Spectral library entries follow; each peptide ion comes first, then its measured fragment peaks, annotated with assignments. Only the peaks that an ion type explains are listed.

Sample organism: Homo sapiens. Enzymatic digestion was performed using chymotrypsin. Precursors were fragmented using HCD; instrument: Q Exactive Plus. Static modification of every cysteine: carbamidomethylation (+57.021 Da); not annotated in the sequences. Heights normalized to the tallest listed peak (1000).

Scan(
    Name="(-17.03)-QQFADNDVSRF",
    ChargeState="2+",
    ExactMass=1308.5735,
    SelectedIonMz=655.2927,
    mz_array=np.array([120.081,166.086,187.071,191.117,212.103,219.112,222.086,223.071,230.077,240.097,322.186,334.139,345.105,359.171,370.139,387.166,409.219,416.137,458.201,508.287,527.232,623.314,720.328,737.355,834.369,835.354,852.382,905.407,906.393,923.419,1053.459,1070.487,1144.501]),
    intensity_array=np.array([1000,85,22,110,100,83,36,25,32,473,101,124,25,134,58,527,330,29,70,248,19,178,45,337,29,106,531,50,82,350,20,108,25]),
    annotation=["immonium F","y1","int(AD)","int(FA-CO)","a2","int(FA)","b2-H2O","b2-NH3","int(DN)","b2","y2","int(FAD)","int(DND)","a3","b3-NH3","b3","y3","int(ADND)","b4","y4","y9-NH3++","y5","y6-NH3","y6","y7-H2O","y7-NH3","y7","y8-H2O","y8-NH3","y8","y9-NH3","y9","b10"]
)
Reliability: almost certain, 99%